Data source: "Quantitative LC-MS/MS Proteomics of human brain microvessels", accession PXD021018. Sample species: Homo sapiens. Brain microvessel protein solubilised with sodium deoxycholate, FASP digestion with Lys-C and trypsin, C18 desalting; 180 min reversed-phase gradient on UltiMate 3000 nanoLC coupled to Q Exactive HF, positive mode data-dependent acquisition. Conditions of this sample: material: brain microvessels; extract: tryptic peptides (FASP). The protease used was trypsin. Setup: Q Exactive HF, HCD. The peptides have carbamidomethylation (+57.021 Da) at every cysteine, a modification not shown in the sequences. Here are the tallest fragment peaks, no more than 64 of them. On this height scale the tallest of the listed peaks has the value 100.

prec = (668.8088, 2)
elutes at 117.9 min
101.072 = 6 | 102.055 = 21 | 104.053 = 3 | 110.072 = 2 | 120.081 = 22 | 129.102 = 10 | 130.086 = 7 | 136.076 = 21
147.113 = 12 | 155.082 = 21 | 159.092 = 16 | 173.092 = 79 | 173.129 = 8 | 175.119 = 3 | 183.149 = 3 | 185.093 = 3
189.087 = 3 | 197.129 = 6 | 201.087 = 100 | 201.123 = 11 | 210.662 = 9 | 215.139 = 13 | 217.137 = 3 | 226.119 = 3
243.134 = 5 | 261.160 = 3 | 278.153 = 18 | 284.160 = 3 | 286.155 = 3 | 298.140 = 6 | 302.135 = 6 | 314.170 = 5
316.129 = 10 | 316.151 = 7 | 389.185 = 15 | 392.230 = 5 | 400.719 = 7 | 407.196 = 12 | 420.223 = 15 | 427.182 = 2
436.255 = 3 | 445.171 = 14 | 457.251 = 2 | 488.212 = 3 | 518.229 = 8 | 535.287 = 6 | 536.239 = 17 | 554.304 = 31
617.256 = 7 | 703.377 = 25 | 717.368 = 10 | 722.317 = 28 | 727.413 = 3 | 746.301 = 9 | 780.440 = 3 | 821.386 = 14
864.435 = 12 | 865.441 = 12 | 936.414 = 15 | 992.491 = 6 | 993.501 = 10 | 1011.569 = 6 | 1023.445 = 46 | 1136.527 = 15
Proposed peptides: {"AEISDVWEEMK": "99%"}
Modifications: none; Formula: C58H89N13O21S; Calculated mass: 1335.6017 Da; Precursor error: +1.0 ppm; Bonds covered: 9 of 10; Species: Homo sapiens; Termini: one end was not made by the enzyme
Interpreted peaks: 102.055 Imm-E, 104.053 Imm-M, 129.102 y1-18, 130.086 y1-17, 147.113 y1, 159.092 Imm-W, 173.092 a2, 173.129 internal IS-28, 201.087 b2, 201.123 internal IS, 215.139 internal EI-28, 243.134 internal EI, 278.153 y2, 286.155 internal VW, 298.140 internal ISD-18, 302.135 internal SDV, 314.170 b3, 316.129 internal WE, 316.151 internal ISD, 389.185 y3-18, 407.196 y3, 445.171 internal WEE, 488.212 internal SDVW, 518.229 y4-18, 536.239 y4, 722.317 y5, 821.386 y6, 936.414 y7, 1023.445 y8, 1136.527 y9